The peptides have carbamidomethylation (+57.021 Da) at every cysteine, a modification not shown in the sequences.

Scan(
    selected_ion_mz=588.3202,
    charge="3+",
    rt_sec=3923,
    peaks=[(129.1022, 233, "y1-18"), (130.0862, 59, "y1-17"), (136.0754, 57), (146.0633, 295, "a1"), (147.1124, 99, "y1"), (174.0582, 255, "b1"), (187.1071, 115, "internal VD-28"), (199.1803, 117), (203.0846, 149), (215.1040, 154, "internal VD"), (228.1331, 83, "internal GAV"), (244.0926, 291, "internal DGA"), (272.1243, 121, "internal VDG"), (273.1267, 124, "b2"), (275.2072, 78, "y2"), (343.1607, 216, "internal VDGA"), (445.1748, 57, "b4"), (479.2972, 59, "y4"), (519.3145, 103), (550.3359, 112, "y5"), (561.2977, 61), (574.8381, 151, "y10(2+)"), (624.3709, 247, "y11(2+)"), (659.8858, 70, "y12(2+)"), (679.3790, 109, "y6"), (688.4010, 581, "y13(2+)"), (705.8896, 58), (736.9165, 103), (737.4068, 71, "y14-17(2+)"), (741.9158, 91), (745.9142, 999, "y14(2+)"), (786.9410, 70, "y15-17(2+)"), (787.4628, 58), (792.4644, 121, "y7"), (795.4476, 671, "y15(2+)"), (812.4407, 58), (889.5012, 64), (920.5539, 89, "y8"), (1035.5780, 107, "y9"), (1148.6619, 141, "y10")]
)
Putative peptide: [Acetyl]-MVDGAVLDKLEAGFKK, 99%
PTMs: acetylation on the N-terminus
Monoisotopic mass: 1761.9335 Da
Precursor mass error: +3.0 ppm
Share of listed intensity explained: 86%
Observed mass: 1761.939 Da
Residues whose order the peaks leave open: G13-F14

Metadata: Derived from Psylliodes chrysocephalus. The sample: material: whole body, adult females (pool of 4). Cleaved with trypsin. Run on Q Exactive, fragmented with HCD.